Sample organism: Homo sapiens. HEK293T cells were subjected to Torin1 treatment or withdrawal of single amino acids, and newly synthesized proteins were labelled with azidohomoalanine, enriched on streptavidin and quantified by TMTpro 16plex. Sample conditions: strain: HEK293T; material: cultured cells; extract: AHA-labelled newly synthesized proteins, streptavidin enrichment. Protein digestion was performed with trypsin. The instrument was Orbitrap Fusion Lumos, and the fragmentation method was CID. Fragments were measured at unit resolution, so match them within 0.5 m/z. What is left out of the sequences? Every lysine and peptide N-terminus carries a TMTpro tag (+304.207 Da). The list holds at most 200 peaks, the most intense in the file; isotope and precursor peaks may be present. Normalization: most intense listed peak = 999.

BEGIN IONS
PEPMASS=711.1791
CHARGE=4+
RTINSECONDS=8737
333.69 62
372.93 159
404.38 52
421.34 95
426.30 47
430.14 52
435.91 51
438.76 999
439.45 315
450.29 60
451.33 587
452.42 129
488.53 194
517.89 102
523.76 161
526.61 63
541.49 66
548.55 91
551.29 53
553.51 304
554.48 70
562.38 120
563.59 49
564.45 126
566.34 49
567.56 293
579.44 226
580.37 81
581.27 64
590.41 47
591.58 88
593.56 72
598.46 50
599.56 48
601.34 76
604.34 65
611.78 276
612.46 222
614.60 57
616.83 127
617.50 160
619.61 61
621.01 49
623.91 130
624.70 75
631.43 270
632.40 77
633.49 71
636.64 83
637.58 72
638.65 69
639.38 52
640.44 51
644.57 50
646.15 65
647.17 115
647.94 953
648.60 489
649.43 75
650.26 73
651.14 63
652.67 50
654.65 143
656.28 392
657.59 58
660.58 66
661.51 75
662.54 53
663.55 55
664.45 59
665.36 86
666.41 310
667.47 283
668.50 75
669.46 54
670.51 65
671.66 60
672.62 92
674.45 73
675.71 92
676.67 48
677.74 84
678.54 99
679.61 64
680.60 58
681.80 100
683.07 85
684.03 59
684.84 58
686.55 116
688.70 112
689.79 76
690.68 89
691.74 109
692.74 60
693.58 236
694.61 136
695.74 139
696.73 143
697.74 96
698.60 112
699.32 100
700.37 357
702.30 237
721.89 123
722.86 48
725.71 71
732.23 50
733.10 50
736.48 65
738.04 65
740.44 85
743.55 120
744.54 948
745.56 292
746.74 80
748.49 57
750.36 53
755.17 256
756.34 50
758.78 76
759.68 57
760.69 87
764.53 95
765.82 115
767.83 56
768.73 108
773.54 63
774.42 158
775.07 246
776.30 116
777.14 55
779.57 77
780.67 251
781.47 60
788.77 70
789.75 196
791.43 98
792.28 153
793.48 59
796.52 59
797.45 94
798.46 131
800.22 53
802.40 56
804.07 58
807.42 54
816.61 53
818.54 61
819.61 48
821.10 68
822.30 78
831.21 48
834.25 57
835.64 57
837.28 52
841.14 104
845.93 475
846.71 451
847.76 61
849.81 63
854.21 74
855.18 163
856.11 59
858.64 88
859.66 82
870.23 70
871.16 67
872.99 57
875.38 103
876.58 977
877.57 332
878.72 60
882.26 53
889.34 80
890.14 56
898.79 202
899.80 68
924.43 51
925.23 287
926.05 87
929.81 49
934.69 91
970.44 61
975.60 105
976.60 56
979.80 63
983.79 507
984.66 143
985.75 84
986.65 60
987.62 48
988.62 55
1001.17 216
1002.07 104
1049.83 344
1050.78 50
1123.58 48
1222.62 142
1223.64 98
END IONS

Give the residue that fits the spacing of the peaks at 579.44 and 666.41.
That is a gap of 86.97, so it matches serine (S) (residue mass 87.03).

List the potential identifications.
{"VLNLPPENLITSISAVPISQK": 0.99}

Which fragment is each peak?
404.38 is b(1) | 438.76 is y(5)(2+) | 451.33 is y(1) | 452.42 is y(1) iso1 | 562.38 is y(2)-NH3 | 579.44 is y(2) | 580.37 is y(2) iso1 | 631.43 is b(3) | 632.40 is b(3) iso1 | 647.94 is b(9)(2+) | 666.41 is y(3) | 744.54 is b(4) | 745.56 is b(4) iso1 | 755.17 is b(11)(2+) | 774.42 is y(12)(2+) | 779.57 is y(4) | 798.46 is b(12)(2+) | 845.93 is b(13)-H2O(2+) | 855.18 is b(13)(2+) | 876.58 is y(5) | 877.57 is y(5) iso1 | 898.79 is b(14)(2+) | 975.60 is y(6) | 976.60 is y(6) iso1 | 983.79 is b(16)(2+) | 1001.17 is y(16)(2+) | 1049.83 is y(17)(2+)